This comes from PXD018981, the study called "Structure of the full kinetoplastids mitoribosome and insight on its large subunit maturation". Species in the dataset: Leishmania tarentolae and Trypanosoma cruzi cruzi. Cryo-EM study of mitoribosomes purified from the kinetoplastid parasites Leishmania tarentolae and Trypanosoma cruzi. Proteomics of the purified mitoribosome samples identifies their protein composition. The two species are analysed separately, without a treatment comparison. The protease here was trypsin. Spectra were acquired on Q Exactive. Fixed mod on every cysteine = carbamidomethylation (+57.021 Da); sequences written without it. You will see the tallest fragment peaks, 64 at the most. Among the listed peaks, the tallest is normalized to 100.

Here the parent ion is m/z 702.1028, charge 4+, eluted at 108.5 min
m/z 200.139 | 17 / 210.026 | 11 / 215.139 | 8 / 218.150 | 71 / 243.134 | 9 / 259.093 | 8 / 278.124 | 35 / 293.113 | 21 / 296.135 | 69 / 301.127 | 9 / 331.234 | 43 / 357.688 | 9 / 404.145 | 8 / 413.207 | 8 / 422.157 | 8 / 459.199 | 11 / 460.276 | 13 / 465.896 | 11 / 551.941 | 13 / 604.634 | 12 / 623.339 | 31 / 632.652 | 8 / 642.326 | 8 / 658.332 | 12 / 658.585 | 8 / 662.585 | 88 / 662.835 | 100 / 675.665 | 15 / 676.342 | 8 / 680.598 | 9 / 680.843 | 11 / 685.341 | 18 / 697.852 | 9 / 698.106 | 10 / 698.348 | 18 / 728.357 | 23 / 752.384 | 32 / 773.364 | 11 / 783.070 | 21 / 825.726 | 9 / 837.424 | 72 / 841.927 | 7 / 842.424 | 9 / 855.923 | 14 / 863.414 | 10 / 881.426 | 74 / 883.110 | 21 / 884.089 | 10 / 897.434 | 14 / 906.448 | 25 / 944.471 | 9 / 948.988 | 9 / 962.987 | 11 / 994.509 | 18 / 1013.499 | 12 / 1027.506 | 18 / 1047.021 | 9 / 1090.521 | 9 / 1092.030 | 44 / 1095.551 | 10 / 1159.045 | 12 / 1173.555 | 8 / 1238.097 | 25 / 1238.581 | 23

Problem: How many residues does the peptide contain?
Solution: 24 amino acid residues.

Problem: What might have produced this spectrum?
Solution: SAHYVRPPTDRDFPATIEEYELAK
Confidence: very strong, 99%

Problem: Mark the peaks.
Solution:
- 200.139: y2-H2O
- 215.139: TI internal
- 218.150: y2
- 243.134: IE internal
- 259.093: EE internal
- 278.124: b3-H2O
- 293.113: EY internal
- 296.135: b3
- 301.127: HY internal
- 331.234: y3
- 357.688: b6(2+)
- 404.145: EEY-H2O internal
- 422.157: EEY internal
- 459.199: b4
- 460.276: y4
- 465.896: b12(3+)
- 604.634: b16(3+)
- 623.339: y5
- 642.326: b17(3+)
- 662.585: y22(4+)
- 662.835: y22(4+) iso1
- 685.341: b18(3+)
- 697.852: precursor-NH3(4+)
- 698.106: precursor-NH3(4+) iso1
- 698.348: b12(2+)
- 728.357: b19(3+)
- 752.384: y6
- 783.070: y20(3+)
- 825.726: b21(3+)
- 837.424: y21(3+)
- 855.923: b15(2+)
- 863.414: b22(3+)
- 881.426: y7
- 883.110: y22(3+)
- 897.434: b16-H2O(2+)
- 906.448: b16(2+)
- 962.987: b17(2+)
- 994.509: y8
- 1027.506: b18(2+)
- 1092.030: b19(2+)
- 1095.551: y9
- 1173.555: b20(2+)